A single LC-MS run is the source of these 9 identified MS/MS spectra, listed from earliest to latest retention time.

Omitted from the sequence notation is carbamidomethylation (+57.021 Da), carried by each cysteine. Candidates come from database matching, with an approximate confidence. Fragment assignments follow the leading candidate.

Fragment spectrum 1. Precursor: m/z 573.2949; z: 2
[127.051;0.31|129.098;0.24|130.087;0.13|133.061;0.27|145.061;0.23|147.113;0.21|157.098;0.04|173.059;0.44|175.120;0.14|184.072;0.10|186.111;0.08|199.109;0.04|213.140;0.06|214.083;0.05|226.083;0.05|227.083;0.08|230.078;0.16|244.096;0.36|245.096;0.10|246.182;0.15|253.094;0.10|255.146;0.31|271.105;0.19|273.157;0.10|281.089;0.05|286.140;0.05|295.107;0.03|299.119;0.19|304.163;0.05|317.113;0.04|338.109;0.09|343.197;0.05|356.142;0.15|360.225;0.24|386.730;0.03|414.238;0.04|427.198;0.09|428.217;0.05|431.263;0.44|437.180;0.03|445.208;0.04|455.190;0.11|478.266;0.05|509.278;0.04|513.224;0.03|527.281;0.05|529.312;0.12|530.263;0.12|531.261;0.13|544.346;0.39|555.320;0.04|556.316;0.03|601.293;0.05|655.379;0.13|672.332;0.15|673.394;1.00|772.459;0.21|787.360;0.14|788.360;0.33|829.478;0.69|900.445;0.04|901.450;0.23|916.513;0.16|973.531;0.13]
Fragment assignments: 147.113 is y1 +K, 246.182 is y2 +V, 360.225 is y3 +N, 431.263 is y4 +A, 544.346 is y5 +L, 673.394 is y6 +E, 772.459 is y7 +V, 386.730 is y7^2, 829.478 is y8 +G, 916.513 is y9 +S, 973.531 is y10 +G, 230.078 is b3 +GDG, 317.113 is b4 +S, 130.087 is y1-17, 343.197 is y3-17, 414.238 is y4-17, 655.379 is y6-18, 478.266 is y10-18^2, 455.190 is b6-18, 145.061 is a2, 157.098 is internal GV, 286.140 is internal GVE, 428.217 is internal ELAN
Sequence: GDGSGVELANVK
Assignment confidence: firm
Competing matches: n/a
Share of listed intensity explained: 47%; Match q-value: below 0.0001; Protein match: Electron transfer flavoprotein subunit beta (etfB, Q57AT3)

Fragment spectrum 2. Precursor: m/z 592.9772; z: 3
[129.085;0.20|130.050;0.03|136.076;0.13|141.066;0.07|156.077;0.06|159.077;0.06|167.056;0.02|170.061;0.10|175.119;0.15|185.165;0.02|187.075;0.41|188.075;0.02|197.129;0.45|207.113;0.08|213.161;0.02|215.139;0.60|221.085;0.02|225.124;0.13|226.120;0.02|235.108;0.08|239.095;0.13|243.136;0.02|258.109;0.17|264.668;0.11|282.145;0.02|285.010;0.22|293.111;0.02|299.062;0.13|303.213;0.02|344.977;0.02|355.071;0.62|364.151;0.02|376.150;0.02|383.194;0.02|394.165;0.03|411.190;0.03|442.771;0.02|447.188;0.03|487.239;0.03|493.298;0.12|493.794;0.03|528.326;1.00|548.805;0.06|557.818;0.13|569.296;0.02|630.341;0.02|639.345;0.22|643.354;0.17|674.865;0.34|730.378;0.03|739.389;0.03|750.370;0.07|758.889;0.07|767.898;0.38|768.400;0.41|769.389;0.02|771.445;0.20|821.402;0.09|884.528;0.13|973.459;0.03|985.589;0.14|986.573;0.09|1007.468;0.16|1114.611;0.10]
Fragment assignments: 175.119 is y1 +R, 303.213 is y2 +K, 528.326 is y4 +PQ, 264.668 is y4^2, 643.354 is y5 +D, 771.445 is y6 +K, 884.528 is y7 +L, 442.771 is y7^2, 985.589 is y8 +T, 493.298 is y8^2, 1114.611 is y9 +E, 557.818 is y9^2, 639.345 is y10^2 +Y, 674.865 is y11^2 +A, 739.389 is y12^2 +E, 767.898 is y13^2 +G, 243.136 is b2 +EI, 548.805 is y9-18^2, 630.341 is y10-18^2, 730.378 is y12-18^2, 758.889 is y13-18^2, 225.124 is b2-18, 282.145 is b3-18, 411.190 is b4-18, 215.139 is a2, 207.113 is internal AY-28, 226.120 is internal PQ, 235.108 is internal AY, 258.109 is internal GEA, 293.111 is internal YE, 364.151 is internal EAY, 376.150 is internal YET-18, 394.165 is internal YET, 136.076 is immonium Y, 768.400 is y13^2 iso1
Sequence: EIGEAYETLKDPQKR
Assignment confidence: firm
Competing matches: n/a
Share of listed intensity explained: 62%; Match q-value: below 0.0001; Protein match: Chaperone protein DnaJ (dnaJ, Q57AD6)

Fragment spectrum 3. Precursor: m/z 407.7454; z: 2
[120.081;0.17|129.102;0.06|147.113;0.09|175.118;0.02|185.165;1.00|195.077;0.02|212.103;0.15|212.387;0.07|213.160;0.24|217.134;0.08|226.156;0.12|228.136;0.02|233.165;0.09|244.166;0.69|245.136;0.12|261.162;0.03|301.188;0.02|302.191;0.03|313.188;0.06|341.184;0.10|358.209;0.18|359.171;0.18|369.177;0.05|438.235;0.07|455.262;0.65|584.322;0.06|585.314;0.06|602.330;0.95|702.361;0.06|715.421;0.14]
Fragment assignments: 147.113 is y1 +K, 244.166 is y2 +P, 358.209 is y3 +N, 455.262 is y4 +P, 228.136 is y4^2, 602.330 is y5 +F, 715.421 is y6 +I, 213.160 is b2 +VI, 129.102 is y1-18, 226.156 is y2-18, 341.184 is y3-17, 438.235 is y4-17, 185.165 is a2, 212.103 is internal PN, 233.165 is internal IF-28, 261.162 is internal IF, 359.171 is internal FPN, 120.081 is immonium F
Sequence: VIFPNPK
Assignment confidence: firm
Competing matches: n/a
Share of listed intensity explained: 88%; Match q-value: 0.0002; Protein match: Hypothetical sulfate ABC transporter, sulfate-binding protein (BruAb1_1330, Q57CH1)

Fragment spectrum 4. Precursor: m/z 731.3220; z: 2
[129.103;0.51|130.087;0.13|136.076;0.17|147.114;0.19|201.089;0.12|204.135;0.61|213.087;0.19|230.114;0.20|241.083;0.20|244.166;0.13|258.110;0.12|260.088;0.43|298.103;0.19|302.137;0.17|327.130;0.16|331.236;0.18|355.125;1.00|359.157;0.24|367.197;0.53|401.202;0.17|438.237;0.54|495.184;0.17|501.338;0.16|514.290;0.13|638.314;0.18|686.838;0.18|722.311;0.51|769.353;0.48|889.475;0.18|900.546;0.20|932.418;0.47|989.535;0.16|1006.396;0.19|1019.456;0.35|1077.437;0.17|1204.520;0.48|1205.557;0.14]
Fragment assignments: 147.114 is y1 +K, 204.135 is y2 +G, 367.197 is y3 +Y, 438.237 is y4 +A, 638.314 is y6 +AE, 769.353 is y7 +M, 932.418 is y8 +Y, 1019.456 is y9 +S, 1204.520 is y12 +GGA, 258.110 is b2 +QE, 129.103 is y1-18, 130.087 is y1-17, 241.083 is b2-17, 298.103 is b3-17, 355.125 is b4-17, 1006.396 is b10-18, 1077.437 is b11-18, 230.114 is a2, 722.311 is precursor-18^2, 201.089 is internal AE, 136.076 is immonium Y
Sequence: QEGGASYMAEAYGK
Assignment confidence: firm
Competing matches: n/a
Share of listed intensity explained: 71%; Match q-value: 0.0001; Protein match: Hypothetical acetolactate synthase, large subunit (BruAb2_0288, Q579G2)

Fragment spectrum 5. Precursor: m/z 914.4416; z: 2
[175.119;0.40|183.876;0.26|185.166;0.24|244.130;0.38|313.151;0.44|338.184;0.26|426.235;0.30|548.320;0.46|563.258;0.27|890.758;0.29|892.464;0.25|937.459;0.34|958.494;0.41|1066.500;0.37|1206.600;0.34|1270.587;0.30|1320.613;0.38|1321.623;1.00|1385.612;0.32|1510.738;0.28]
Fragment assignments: 175.119 is y1 +R, 338.184 is y2 +Y, 548.320 is y4 +PI, 937.459 is y8, 1066.500 is y9 +E, 1270.587 is y11 +GF, 244.130 is b3 +SGV, 1206.600 is y11-64, 313.151 is b4-18, 426.235 is b5-18
Sequence: SGVSINGFEGGQM[+15.9949]PIYR
Assignment confidence: good
Competing matches: n/a
Share of listed intensity explained: 49%; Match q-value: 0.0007; Protein match: Large ribosomal subunit protein uL15 (rplO, Q57CS7)

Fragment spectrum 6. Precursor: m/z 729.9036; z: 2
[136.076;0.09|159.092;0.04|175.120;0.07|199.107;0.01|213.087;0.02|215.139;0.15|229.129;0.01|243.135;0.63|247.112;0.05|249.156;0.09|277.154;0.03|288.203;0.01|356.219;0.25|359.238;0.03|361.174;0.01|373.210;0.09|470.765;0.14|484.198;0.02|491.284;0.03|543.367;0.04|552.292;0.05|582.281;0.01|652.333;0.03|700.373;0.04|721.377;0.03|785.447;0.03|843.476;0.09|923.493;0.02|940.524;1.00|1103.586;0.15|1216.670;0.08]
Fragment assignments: 175.120 is y1 +R, 288.203 is y2 +L, 359.238 is y3 +A, 543.367 is y5 +AL, 843.476 is y8 +DGQ, 940.524 is y9 +P, 470.765 is y9^2, 1103.586 is y10 +Y, 552.292 is y10^2, 1216.670 is y11 +L, 243.135 is b2 +LE, 356.219 is b3 +L, 923.493 is y9-17, 215.139 is a2, 213.087 is internal PD, 277.154 is internal LY, 136.076 is immonium Y
Sequence: LELYPDGQALALR
Assignment confidence: firm
Competing matches: n/a
Share of listed intensity explained: 85%; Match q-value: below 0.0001; Protein match: Histidinol-phosphate aminotransferase (hisC, Q57AR7)

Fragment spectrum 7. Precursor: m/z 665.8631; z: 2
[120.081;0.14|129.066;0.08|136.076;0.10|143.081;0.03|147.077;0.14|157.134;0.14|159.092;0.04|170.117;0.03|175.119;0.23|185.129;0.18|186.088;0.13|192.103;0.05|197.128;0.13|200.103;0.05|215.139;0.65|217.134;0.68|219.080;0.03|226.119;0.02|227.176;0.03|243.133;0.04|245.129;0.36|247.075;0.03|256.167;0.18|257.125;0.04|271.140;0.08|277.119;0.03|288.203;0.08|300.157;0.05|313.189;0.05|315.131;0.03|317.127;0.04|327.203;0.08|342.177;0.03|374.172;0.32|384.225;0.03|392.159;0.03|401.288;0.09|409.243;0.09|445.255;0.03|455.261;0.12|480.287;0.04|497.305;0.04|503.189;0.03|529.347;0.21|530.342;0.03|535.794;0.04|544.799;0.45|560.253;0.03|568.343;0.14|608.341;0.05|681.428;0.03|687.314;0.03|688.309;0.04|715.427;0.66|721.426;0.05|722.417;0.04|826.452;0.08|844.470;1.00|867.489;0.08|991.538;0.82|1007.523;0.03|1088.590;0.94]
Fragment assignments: 175.119 is y1 +R, 288.203 is y2 +L, 401.288 is y3 +I, 529.347 is y4 +Q, 715.427 is y5 +W, 844.470 is y6 +E, 991.538 is y7 +F, 1088.590 is y8 +P, 544.799 is y8^2, 243.133 is b2 +EI, 826.452 is y6-18, 535.794 is y8-18^2, 215.139 is a2, 217.134 is internal PF-28, 227.176 is internal IL, 245.129 is internal PF, 277.119 is internal FE, 374.172 is internal PFE, 560.253 is internal PFEW, 688.309 is internal PFEWQ, 120.081 is immonium F, 159.092 is immonium W
Sequence: EIPFEWQILR
Assignment confidence: firm
Competing matches: n/a
Share of listed intensity explained: 73%; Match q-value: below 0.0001; Protein match: Uncharacterized protein (BruAb1_1836, Q57B34)

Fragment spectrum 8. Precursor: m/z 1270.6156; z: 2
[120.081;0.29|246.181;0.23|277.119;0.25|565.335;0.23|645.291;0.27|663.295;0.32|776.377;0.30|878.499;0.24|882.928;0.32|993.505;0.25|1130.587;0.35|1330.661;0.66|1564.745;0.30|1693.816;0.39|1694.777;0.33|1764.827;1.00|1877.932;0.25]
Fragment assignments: 246.181 is y2 +VK, 565.335 is y5 +GYV, 878.499 is y8 +LAE, 1130.587 is y10 +HD, 1330.661 is y12 +AE, 1564.745 is y14 +SF, 1693.816 is y15 +E, 1764.827 is y16 +A, 882.928 is y16^2, 1877.932 is y17 +L, 663.295 is b6, 776.377 is b7 +L, 645.291 is b6-18, 277.119 is internal FE, 120.081 is immonium F
Sequence: ADFESLLAESFAEHDLAEGYVVK
Assignment confidence: good
Competing matches: n/a
Share of listed intensity explained: 90%; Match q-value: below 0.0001; Protein match: 30S ribosomal protein S1 (rpsA, Q57FY6)

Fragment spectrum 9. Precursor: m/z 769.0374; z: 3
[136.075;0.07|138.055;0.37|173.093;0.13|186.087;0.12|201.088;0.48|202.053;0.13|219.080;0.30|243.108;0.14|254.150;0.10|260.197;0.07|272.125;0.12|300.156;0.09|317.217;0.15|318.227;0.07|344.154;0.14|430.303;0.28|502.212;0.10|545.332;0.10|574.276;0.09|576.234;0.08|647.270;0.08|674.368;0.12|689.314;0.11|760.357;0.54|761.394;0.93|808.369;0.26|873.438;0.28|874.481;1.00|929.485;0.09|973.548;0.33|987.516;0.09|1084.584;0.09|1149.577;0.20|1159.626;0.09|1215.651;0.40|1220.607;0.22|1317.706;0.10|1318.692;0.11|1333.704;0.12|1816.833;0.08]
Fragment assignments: 574.276 is y4, 808.369 is y6 +SF, 1149.577 is y9 +DLL, 1220.607 is y10 +A, 1333.704 is y11 +L, 201.088 is b2 +AE, 272.125 is b3 +A, 173.093 is a2, 254.150 is internal GPV, 300.156 is internal LAD
Sequence: AEAEASCGPVLADLLSFFHDR
Assignment confidence: good
Competing matches: n/a
Share of listed intensity explained: 22%; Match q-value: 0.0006; Protein match: Glycine--tRNA ligase beta subunit (glyS, Q57EW1)
Further peaks fit a co-eluting peptide: AM[+15.9949]LEDIAILTGGQVISEDLGIK (3+), giving 219.080 is b2, 260.197 is y2, 317.217 is y3, 430.303 is y4, 545.332 is y5, 576.234 is b5, 760.357 is b7, 873.438 is b8

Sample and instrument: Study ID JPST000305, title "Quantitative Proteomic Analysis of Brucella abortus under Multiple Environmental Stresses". This sample is of Brucella abortus origin. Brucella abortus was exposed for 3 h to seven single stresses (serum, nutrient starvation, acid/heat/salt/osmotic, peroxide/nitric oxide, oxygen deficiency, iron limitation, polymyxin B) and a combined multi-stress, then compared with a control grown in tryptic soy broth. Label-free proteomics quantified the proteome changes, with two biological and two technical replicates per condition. Conditions of this sample: strain: 104-M; material: cells. The peptides come from proteins digested with trypsin. The mass spectrometer used for acquisition was Q Exactive.